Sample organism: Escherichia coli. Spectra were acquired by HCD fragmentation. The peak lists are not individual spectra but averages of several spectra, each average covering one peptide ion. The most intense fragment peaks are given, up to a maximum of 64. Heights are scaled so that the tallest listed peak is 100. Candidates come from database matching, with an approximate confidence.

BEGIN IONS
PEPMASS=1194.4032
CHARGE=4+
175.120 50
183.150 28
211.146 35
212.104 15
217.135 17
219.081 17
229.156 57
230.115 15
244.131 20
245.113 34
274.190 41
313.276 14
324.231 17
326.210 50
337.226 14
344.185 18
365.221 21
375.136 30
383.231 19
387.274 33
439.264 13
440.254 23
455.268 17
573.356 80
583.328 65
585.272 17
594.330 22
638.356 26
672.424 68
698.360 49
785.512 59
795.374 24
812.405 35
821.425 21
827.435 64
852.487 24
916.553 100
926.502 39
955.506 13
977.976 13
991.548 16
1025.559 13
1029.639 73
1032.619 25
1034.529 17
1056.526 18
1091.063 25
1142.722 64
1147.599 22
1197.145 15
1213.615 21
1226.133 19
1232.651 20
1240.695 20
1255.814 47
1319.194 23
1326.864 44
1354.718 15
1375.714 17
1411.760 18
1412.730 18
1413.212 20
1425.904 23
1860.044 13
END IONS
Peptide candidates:
#1 DMQPLLNPFPPMMDTLQNMATRPALWILLVAIILMLVWLVR (0.90)
PTMs: none
Formula: C223H361N53O52S5
Calculated mass: 4773.5837 Da
Explained intensity: 49%
Cleavages seen: 16 of 40
Peak identities:
m/z 175.12: y1
m/z 274.19: y2
m/z 387.27: y3
m/z 573.36: y4
m/z 672.42: y5
m/z 785.51: y6
m/z 916.55: y7
m/z 1029.64: y8
m/z 1142.72: y9
m/z 1255.81: y10
m/z 1425.90: y12
m/z 1860.04: y32++
m/z 375.14: b3
m/z 585.27: b5
m/z 698.36: b6
m/z 812.41: b7
m/z 1056.53: b9
m/z 795.37: b7-NH3
m/z 219.08: a2
m/z 183.15: internal PL-CO
m/z 211.15: internal PL
m/z 212.10: internal NP
m/z 324.23: internal PLL